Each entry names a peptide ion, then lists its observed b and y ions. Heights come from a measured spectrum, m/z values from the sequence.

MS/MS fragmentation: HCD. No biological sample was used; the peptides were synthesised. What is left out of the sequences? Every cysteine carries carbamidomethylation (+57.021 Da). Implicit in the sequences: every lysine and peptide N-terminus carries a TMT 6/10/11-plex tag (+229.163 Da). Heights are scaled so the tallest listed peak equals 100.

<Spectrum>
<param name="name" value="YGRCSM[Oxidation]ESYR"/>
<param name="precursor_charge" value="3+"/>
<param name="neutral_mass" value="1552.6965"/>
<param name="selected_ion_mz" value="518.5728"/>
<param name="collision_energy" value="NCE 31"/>
<mz_array>175.1190 303.6817 338.1823 383.6970 425.2143 554.2569 565.2520 581.2424 608.7681 690.2997 701.2923</mz_array>
<intensity_array>100 43 14 14 57 57 57 14 57 57 29</intensity_array>
<label>"y1" "b3++" "y2" "b4++" "y3" "y4" "b7++" "y9++" "b8++" "b9++" "y5"</label>
</Spectrum>

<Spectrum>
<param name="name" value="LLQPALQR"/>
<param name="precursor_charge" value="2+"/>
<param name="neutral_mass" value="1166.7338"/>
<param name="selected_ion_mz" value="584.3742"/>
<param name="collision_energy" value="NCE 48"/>
<mz_array>175.1190 303.1775 343.2543 416.2616 456.3383 487.2987 584.3969 681.4497 712.4100 752.4868 825.4941</mz_array>
<intensity_array>85 12 100 6 71 3 70 3 3 8 6</intensity_array>
<label>"y1" "y2" "b1" "y3" "b2" "y4" "b3" "b4" "y6" "b5" "y7"</label>
</Spectrum>

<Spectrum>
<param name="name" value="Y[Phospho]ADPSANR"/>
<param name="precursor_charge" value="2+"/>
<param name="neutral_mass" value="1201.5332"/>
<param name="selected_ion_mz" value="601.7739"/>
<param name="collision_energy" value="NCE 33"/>
<mz_array>175.1190 289.1619 360.1990 473.1999 544.2838 659.2639 843.3487 914.3858 1028.4287</mz_array>
<intensity_array>9 2 1 2 100 97 1 2 2</intensity_array>
<label>"y1" "y2" "y3" "b1" "y5" "b3" "b5" "b6" "b7"</label>
</Spectrum>